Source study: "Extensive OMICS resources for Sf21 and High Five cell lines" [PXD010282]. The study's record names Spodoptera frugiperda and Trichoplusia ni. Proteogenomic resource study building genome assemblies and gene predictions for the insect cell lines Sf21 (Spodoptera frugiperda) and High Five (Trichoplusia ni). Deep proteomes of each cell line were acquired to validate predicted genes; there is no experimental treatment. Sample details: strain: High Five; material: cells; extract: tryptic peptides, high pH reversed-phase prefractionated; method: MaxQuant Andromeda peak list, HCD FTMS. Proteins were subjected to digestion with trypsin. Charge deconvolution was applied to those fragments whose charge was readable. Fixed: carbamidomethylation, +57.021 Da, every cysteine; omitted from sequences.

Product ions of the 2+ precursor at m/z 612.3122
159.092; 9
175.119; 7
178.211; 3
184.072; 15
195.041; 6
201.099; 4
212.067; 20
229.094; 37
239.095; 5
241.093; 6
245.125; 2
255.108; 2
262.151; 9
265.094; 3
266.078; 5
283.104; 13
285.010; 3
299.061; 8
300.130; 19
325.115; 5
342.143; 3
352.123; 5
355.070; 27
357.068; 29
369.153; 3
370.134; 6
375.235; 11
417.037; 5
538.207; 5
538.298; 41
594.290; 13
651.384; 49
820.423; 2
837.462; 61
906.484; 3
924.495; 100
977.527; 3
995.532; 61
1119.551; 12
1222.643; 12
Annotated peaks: y(1) at 175.119, y(2) at 262.151, y(3) at 375.235, y(4) at 538.298, y(5) at 651.384, y(6) at 837.462, y(7) at 924.495, y(8) at 995.532, b(2) at 229.094, b(3) at 300.130, y(2)-NH3 at 245.125, y(7)-H2O at 906.484, y(8)-H2O at 977.527, b(2)-NH3 at 212.067, b(3)-NH3 at 283.104, b(4)-H2O at 369.153, b(4)-NH3 at 370.134, a(2) at 201.099, imm W at 159.092
Shortlist:
  NNASWLYLSR (prob. 99%)
Mods: none | Molecular formula: C55H82N16O16 | Calculated monoisotopic mass: 1222.6095 Da | Error: +0.3 ppm | Matched intensity: 73% | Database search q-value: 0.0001 | From protein: Serine/threonine-protein kinase RIO2 (LOC113503504, A0A7E5WMF0) | Taxon: Trichoplusia ni | Residues the ladder does not order: none